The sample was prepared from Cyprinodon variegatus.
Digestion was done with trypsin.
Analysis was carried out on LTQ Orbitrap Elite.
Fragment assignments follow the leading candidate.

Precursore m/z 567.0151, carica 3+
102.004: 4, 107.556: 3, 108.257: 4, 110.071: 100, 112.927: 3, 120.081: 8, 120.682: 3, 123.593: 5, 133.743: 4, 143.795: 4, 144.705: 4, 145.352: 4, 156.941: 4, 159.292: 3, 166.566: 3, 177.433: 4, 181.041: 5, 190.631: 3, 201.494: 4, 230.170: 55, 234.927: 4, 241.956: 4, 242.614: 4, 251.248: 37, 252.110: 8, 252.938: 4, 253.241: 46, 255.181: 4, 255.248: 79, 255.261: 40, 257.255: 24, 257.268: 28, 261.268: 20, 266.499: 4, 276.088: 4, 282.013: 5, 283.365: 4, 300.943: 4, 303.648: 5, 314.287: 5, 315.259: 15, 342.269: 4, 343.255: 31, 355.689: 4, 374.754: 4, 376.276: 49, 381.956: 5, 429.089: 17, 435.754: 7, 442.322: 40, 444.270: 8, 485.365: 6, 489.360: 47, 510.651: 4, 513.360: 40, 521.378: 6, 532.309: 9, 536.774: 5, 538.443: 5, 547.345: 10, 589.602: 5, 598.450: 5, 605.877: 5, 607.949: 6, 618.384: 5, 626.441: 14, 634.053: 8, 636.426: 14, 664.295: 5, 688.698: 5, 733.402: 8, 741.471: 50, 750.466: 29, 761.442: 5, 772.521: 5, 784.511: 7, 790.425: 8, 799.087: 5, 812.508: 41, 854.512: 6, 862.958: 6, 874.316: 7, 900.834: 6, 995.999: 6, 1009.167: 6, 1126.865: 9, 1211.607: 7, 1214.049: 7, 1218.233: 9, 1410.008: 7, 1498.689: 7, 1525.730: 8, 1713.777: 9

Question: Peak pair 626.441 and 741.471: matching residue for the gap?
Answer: The interval measures 115.030 and matches asparagine (N) with deamidation, residue mass 115.027.

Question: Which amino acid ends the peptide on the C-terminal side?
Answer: Lysine (K).

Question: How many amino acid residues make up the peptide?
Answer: A total of 11 residues.

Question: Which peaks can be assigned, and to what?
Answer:
immonium H: 110.071
intact tag: 230.170
b5: 741.471
y1: 376.276
y2: 489.360
b6: 812.508
b3: 513.360
b2: 442.322
b1: 343.255
y4: 750.466
a1: 315.259
y3: 636.426
b4: 626.441
b8++: 532.309
y5++: 444.270
int(HN): 252.110
immonium F: 120.081
a6: 784.511
y5-NH3++: 435.754
a3: 485.365
a4: 598.450

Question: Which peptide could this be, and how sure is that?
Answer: [+229.1629]-IVALN[+0.9840]AHNFLK[+229.1629]
Estimated confidence: 0.99
Could also be: none close

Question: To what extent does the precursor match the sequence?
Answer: Against the calculated m/z of 567.0151, the error is 0.0 ppm.